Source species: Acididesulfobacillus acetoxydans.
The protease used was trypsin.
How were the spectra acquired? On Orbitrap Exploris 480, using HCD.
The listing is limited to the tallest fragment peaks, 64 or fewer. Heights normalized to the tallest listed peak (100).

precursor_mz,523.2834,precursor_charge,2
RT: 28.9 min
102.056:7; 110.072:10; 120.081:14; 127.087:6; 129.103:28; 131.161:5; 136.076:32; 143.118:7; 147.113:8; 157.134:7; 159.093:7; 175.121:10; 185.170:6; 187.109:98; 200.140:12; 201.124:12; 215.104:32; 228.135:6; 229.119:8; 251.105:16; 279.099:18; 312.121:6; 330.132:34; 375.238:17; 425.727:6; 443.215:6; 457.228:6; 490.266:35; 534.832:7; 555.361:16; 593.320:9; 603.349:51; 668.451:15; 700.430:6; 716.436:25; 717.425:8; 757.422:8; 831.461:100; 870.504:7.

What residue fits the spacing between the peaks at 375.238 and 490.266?
Here the gap is 115.028, a match for aspartate (D) with its residue mass of 115.027.

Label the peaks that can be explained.
y1 +R (175.121) | y3 +LS (375.238) | y4 +D (490.266) | y5 +I (603.349) | y6 +L (716.436) | y7 +D (831.461) | b2 +DV (215.104) | b3 +D (330.132) | b4 +L (443.215) | b3-H2O (312.121) | a2 (187.109) | LS internal (201.124) | DL internal (229.119)

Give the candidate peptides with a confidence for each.
DVDLIDLSR [99%]